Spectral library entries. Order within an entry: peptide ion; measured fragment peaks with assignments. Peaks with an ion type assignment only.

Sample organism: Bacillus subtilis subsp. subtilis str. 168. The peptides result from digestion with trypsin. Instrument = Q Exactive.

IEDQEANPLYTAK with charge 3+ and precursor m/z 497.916
102.055[52] immonium E; 129.102[72] y1-H2O; 130.086[25] y1-NH3; 136.076[26] immonium Y
147.113[83] y1; 183.150[42] internal-PL-CO; 211.145[35] internal-PL; 215.139[69] a2
218.150[30] y2; 227.066[11] internal-ED-H2O; 243.133[81] b2; 244.094[26] internal-DQ
245.075[9] internal-ED; 319.198[44] y3; 346.704[25] y6 2+; 355.125[32] internal-EDQ-H2O
358.163[11] b3; 373.136[31] internal-EDQ; 482.261[99] y4; 486.220[21] b4
595.347[30] y5; 615.262[24] b5; 692.400[100] y6
Estimated probability: 99%

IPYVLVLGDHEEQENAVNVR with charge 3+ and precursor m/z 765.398
101.072[5] immonium Q; 102.055[5] immonium E; 110.072[16] immonium H; 136.076[36] immonium Y
173.056[4] internal-GD; 175.119[25] y1; 183.149[32] a2; 185.165[17] internal-VL-CO
186.087[6] internal-NA; 211.144[35] b2; 213.160[17] internal-VL; 233.128[67] internal-PY-CO
235.144[16] internal-YV-CO; 261.123[100] internal-PY; 263.139[10] internal-YV; 312.228[6] internal-VLV
360.192[68] internal-PYV; 374.206[20] b3; 376.223[11] internal-YVL; 388.230[15] y3
445.279[22] a4; 473.275[42] b4; 487.298[11] y4; 572.341[12] internal-PYVLV
662.803[4] y11 2+; 672.376[9] y6; 748.836[10] y13 2+; 801.407[7] y7
805.375[6] y14 2+; 854.907[4] y15 2+; 904.459[18] b16 2+; 912.449[10] y8-NH3
960.990[9] y17 2+; 1042.523[5] y18 2+; 1058.524[28] y9; 1187.557[14] y10
1324.617[6] y11; 1496.656[11] y13; 1609.741[5] y14; 1821.908[22] y16
Estimated probability: 99%

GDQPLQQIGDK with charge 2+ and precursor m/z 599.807
101.072[52] immonium Q; 129.103[8] y1-H2O; 130.086[3] y1-NH3; 145.060[8] a2
147.113[9] y1; 173.056[31] b2; 244.094[4] internal-DQ; 262.140[5] y2
283.104[6] b3-H2O; 301.114[11] b3; 319.161[24] y3; 339.203[9] internal-QPL
432.247[8] y4; 467.259[6] internal-QPLQ; 560.304[5] y5; 580.346[5] internal-PLQQI
671.335[8] y6-NH3; 688.364[8] y6; 801.451[6] y7; 898.499[100] y8
1008.542[24] y9-H2O
Estimated probability: 99%